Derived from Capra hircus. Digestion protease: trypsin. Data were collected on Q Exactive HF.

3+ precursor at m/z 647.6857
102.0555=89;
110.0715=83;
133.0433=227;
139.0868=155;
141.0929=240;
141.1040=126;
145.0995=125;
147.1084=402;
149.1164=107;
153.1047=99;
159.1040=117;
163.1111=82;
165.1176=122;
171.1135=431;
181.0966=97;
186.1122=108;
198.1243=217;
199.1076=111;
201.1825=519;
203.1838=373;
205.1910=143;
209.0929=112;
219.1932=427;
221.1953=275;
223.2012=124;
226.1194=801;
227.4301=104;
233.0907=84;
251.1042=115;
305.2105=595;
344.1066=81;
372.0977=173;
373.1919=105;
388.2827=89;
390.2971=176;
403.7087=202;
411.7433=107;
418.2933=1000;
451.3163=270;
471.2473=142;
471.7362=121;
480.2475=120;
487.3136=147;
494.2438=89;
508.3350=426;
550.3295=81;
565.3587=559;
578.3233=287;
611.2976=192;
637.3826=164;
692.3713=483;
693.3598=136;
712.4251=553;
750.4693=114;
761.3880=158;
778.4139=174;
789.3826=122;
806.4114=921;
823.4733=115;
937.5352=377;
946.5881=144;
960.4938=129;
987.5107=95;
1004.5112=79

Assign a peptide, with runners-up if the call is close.
[+304.2054]-LC[+57.0215]NNPTPQFGGK[+304.2054] (confidence 0.99)

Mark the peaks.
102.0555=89 [?];
110.0715=83 [?];
133.0433=227 [imm. C(cam)];
139.0868=155 [?];
141.0929=240 [?];
141.1040=126 [?];
145.0995=125 [?];
147.1084=402 [?];
149.1164=107 [?];
153.1047=99 [?];
159.1040=117 [?];
163.1111=82 [?];
165.1176=122 [?];
171.1135=431 [?];
181.0966=97 [?];
186.1122=108 [?];
198.1243=217 [?];
199.1076=111 [?];
201.1825=519 [?];
203.1838=373 [?];
205.1910=143 [?];
209.0929=112 [?];
219.1932=427 [?];
221.1953=275 [?];
223.2012=124 [?];
226.1194=801 [?];
227.4301=104 [?];
233.0907=84 [?];
251.1042=115 [?];
305.2105=595 [whole tag];
344.1066=81 [?];
372.0977=173 [?];
373.1919=105 [?];
388.2827=89 [?];
390.2971=176 [a1];
403.7087=202 [?];
411.7433=107 [?];
418.2933=1000 [b1];
451.3163=270 [y1];
471.2473=142 [?];
471.7362=121 [?];
480.2475=120 [?];
487.3136=147 [?];
494.2438=89 [?];
508.3350=426 [y2];
550.3295=81 [a2];
565.3587=559 [y3];
578.3233=287 [b2];
611.2976=192 [?];
637.3826=164 [?];
692.3713=483 [b3];
693.3598=136 [?];
712.4251=553 [y4];
750.4693=114 [?];
761.3880=158 [?];
778.4139=174 [a4];
789.3826=122 [b4-NH3];
806.4114=921 [b4];
823.4733=115 [?];
937.5352=377 [y6];
946.5881=144 [?];
960.4938=129 [?];
987.5107=95 [?];
1004.5112=79 [b6]

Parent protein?
Thrombospondin-1 (THBS1, A0A452F1G2), residues 566 to 577.

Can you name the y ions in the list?
y1, y2, y3, y4 and y6.

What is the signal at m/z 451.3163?
m/z 451.3163: y1, the last residue (K), charge 1+.